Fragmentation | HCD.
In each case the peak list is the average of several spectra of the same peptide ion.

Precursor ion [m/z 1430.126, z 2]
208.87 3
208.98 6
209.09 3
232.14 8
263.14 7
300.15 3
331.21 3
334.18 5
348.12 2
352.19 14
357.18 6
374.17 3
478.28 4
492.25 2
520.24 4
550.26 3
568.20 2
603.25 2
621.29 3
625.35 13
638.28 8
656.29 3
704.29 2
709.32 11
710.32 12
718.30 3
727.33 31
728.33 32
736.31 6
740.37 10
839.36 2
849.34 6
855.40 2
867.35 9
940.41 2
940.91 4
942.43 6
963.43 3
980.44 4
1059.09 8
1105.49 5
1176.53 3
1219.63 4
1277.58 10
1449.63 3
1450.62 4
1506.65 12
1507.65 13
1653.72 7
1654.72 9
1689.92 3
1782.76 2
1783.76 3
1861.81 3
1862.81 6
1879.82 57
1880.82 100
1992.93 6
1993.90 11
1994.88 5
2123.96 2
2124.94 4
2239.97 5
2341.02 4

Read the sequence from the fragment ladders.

The precursor appears at m/z 1430.126 with charge 2+; its neutral mass is 2858.237 Da.

Reading from the C-terminal end, the y series starts at water plus a proton (19.018):
y2 232.14: +213.12 = a gap that could be G + R, or N + V
y3 331.21: +99.07 = V
y4 478.28: +147.07 = F
y5 625.35: +147.07 = F
y6 740.37: +115.02 = D
y7 855.40: +115.03 = D
y8 942.43: +87.03 = S
y9 1105.49: +163.06 = Y
y10 1176.53: +71.04 = A
y11 1277.58: +101.05 = T
y13 1449.63: +172.05 = a gap that could be D + G
y14 1506.65: +57.02 = G
y15 1653.72: +147.07 = F
y16 1782.76: +129.04 = E
y17 1879.82: +97.06 = P
Step from the final y ion to the whole peptide (MH+): 979.42 = a gap, left open

b ions, from the N-terminus, starting at a proton (1.007):
b? 300.15: +299.14 = a gap, left open
b? 357.18: +57.03 = G
b? 520.24: +163.06 = Y
b? 621.29: +101.05 = T
b? 736.31: +115.02 = D
b? 867.35: +131.04 = M
b? 980.44: +113.09 = L/I

From these steps alone: <gap 299.14>GYTDMLPEFG<gap 172.05>TAYSDDFFV<gap 213.12>. Leu and Ile weigh the same, so both are written L.

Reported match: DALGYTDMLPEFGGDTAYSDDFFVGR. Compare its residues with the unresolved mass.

Gap 299.14 -> DAL (299.148)
Gap 172.05 -> GD (172.048)
Gap 213.12 -> GR (213.123)
Total: 2858.238 Da calculated, 2858.237 Da from the precursor.

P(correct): 99%
Identified fragments:
232.14: y2
300.15: b3
331.21: y3
334.18: int(LGY)
348.12: int(TDM)
357.18: b4
374.17: int(PEF)
478.28: y4
520.24: b5
621.29: b6
625.35: y5
718.30: b7-H2O
736.31: b7
740.37: y6
839.36: a8
849.34: b8-H2O
855.40: y7
867.35: b8
940.41: y17^2
940.91: y17^2+i
942.43: y8
980.44: b9
1105.49: y9
1176.53: y10
1277.58: y11
1449.63: y13
1450.62: y13+i
1506.65: y14
1507.65: y14+i
1653.72: y15
1654.72: y15+i
1782.76: y16
1783.76: y16+i
1861.81: y17-H2O
1862.81: y17-H2O+i
1879.82: y17
1880.82: y17+i